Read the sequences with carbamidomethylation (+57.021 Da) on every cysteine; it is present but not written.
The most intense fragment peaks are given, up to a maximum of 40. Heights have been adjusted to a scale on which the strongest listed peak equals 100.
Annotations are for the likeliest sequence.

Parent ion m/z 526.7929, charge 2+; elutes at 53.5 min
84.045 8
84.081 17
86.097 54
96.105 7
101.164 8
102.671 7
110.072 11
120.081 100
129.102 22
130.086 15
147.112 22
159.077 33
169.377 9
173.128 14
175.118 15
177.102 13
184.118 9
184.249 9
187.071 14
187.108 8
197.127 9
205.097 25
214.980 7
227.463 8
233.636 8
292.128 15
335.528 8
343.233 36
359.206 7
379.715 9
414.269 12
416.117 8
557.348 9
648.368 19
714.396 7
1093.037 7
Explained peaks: y1 147.112, y3 343.233, y4 414.269, y6 648.368, b2 205.097, b3 292.128, y1-H2O 129.102, y1-NH3 130.086, a2 177.102, internal-PV 197.127, imm K-NH3 84.081, imm L/I 86.097, imm F 120.081
Assignment: FGSLSFAPVK
Confidence: very strong
Runners-up: none in contention
Theoretical neutral mass: 1051.5702 Da; Precursor error: +1.0 ppm; Share of listed intensity explained: 61%; Backbone bonds with an ion: 6 of 9; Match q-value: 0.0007; Measured neutral mass: 1051.571 Da; Order not shown by the fragments: F1-G2, S5-F6, P8-V9

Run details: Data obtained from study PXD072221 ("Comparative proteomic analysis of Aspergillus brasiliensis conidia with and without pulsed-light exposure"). Biological source: Aspergillus brasiliensis CBS 101740. The sample: strain: CBS 101740; material: conidia; treatment: untreated control; dose: 0 J/cm2. Protein digestion was performed with trypsin. Acquired on Q Exactive HF.